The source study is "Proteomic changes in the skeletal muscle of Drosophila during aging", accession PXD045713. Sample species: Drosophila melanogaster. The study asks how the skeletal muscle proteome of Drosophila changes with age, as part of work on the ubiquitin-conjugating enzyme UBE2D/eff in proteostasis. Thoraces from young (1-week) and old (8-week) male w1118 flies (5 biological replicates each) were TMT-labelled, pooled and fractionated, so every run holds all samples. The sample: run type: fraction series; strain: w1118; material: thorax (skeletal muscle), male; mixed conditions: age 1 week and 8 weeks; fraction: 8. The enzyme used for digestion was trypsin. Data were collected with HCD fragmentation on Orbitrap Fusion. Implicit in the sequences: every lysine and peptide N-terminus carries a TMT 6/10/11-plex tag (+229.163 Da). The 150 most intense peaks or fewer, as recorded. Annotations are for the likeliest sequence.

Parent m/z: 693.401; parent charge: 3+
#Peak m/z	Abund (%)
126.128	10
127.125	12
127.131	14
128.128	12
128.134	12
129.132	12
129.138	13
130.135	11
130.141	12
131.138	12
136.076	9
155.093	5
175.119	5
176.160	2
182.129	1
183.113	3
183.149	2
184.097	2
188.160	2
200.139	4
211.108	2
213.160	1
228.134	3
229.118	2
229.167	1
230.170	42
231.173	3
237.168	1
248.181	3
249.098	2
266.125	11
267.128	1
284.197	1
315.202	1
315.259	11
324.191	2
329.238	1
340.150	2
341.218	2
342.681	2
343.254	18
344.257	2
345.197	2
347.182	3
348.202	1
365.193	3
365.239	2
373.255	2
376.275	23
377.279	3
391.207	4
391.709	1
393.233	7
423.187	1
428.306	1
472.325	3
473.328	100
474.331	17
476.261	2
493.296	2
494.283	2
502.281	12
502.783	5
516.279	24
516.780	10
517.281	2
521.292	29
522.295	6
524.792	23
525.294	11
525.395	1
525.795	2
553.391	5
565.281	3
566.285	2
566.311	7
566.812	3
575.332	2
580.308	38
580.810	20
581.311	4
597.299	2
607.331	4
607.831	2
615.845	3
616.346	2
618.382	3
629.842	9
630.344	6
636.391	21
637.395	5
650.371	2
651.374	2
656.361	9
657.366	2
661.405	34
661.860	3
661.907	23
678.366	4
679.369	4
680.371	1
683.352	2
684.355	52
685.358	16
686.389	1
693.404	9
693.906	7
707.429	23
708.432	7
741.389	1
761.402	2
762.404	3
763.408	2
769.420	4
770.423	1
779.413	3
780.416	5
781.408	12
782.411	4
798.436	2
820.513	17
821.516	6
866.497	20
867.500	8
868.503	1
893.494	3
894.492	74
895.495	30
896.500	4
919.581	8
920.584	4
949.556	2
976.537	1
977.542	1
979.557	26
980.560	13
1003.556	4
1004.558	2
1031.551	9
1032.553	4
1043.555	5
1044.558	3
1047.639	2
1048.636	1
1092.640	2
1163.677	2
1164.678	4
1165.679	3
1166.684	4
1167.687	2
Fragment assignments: 473.33 y(2), 894.49 b(5), 684.36 b(3), 230.17 whole tag, 580.31 b(7)^2, 895.50 b(5) isotope, 521.29 b(2), 516.28 b(6)^2, 707.43 y(4), 376.28 y(1), 636.39 y(3), 580.81 b(7)^2 isotope, 866.50 a(5), 474.33 y(2) isotope, 820.51 y(5), 685.36 b(3) isotope, 127.13 reporter ion, 129.14 reporter ion, 129.13 reporter ion, 128.13 reporter ion, 130.14 reporter ion, 128.13 reporter ion, 127.13 reporter ion, 131.14 reporter ion, 781.41 b(4), 130.14 reporter ion, 266.13 internal HQ, 126.13 reporter ion, 516.78 b(6)^2 isotope, 656.36 a(3), 1031.55 b(6), 629.84 b(8)^2, 136.08 imm(Y), 867.50 a(5) isotope, 919.58 y(6), 393.23 b(1), 708.43 y(4) isotope, 630.34 b(8)^2 isotope, 821.52 y(5) isotope, 522.30 b(2) isotope, 637.40 y(3) isotope, 782.41 b(4) isotope, 896.50 b(5) 2nd isotope, 200.14 internal QV-28, 581.31 b(7)^2 2nd isotope, 1003.56 a(6), 920.58 y(6) isotope, 1032.55 b(6) isotope, 228.13 internal QV, 618.38 y(3)-18, 231.17 whole tag isotope, 377.28 y(1) isotope, 365.19 internal HQV, 493.30 a(2), 1047.64 y(7), 657.37 a(3) isotope, 365.24 a(1), 575.33 internal PLHQV, 476.26 internal PLHQ, 1004.56 a(6) isotope, 517.28 b(6)^2 2nd isotope, 341.22 internal QVI, 686.39 b(9)^2, 284.20 internal VIA, 868.50 a(5) 2nd isotope, 1048.64 y(7) isotope, 237.17 y(2)^2, 348.20 internal PLH, 213.16 internal VI, 267.13 internal HQ isotope
Putative peptide: YQYPLHQVIAYPK (prob. 0.99)
Monoisotopic mass: 2077.1766 Da
Bonds covered: 12 of 12
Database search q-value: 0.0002
Protein: Venom dipeptidyl peptidase 4 (ome, A2RVG6)